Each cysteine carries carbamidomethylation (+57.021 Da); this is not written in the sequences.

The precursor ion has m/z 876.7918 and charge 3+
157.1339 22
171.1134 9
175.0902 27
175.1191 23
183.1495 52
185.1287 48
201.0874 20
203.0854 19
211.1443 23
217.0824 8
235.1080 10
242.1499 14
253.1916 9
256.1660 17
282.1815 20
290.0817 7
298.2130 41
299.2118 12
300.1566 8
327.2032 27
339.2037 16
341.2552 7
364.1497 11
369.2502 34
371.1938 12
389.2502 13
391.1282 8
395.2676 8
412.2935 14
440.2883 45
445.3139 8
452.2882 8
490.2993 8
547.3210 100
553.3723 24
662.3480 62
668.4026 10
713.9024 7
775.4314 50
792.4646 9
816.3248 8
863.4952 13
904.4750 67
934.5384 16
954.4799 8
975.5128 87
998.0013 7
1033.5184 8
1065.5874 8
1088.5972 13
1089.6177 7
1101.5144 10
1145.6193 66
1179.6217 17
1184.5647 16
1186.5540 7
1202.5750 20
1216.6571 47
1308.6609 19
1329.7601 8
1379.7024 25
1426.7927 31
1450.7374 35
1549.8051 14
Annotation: y1 (175.12), y3 (389.25), y4 (490.30), y5 (547.32), y6 (662.35), y7 (775.43), y8 (904.48), y9 (975.51), y10 (1088.60), y11 (1145.62), y12 (1216.66), y14 (1426.79), y14^2+ (713.90), b2 (185.13), b3 (298.21), b4 (369.25), b5 (440.29), b6 (553.37), b7 (668.40), b12 (1202.58), b10-H2O (954.48), b12-H2O (1184.56), a2 (157.13), a4 (341.26), a5 (412.29), GL internal (171.11), PI-CO internal (183.15), AE internal (201.09), PI internal (211.14), IAG internal (242.15), LAA internal (256.17), PIA internal (282.18), CE internal (290.08), ALD internal (300.16), PIAG internal (339.20), AALD internal (371.19), CET internal (391.13), PIAGL internal (452.29)
What it could be:
1) ALLAALDGSCETPIAGLAELDGTTLR	99%
PTMs: only the fixed ones
Bonds covered: 18 of 25
Protein match: Porphobilinogen deaminase (hemC, Q5LMB4)
Position in protein: 245-270
Order not fixed by the main ion series: A1-L2, G8-T12, P13-I14, T24-L25
Looks chimeric with: AMTDFASASAEVAAENMAAFAEVAKK, charge 3, m/z 877.75; its peaks: b2 (203.09), y4 (445.31), y7 (792.46), y8 (863.50), y9 (934.54), y11 (1179.62), y12 (1308.66), y13 (1379.70), y14 (1450.74), y15 (1549.81)

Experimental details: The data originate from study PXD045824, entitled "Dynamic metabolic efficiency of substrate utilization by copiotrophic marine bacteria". Species in the dataset: Alteromonas macleodii and Ruegeria pomeroyi DSS-3. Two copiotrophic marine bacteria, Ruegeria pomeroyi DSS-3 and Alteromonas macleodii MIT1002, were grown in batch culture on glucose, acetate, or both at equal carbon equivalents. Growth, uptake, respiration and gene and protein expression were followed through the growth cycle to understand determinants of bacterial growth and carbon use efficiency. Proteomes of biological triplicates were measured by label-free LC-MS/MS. Conditions of this sample: strain: DSS-3; material: cells; medium: acetate. Enzyme used for proteolysis: trypsin. The mass spectrometer used for acquisition was Orbitrap Fusion.